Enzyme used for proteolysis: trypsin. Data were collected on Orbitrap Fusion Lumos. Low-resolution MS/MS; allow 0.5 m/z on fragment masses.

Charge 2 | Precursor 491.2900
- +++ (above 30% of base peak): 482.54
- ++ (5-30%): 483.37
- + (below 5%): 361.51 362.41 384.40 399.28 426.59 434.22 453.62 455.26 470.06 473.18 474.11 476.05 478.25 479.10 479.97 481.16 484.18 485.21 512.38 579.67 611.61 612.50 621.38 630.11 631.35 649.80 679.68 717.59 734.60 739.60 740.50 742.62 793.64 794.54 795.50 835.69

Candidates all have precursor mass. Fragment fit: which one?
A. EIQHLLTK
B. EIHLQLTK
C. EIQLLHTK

Select A (EIQHLLTK). Totals of matched b and y ions: 8 for A, 6 for B and 6 for C.

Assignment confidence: confident
Fragment annotation: prec-H2O^2 at 482.54 | y5 at 611.61 | y6 at 739.60 | y3 at 361.51 | y5 iso1 at 612.50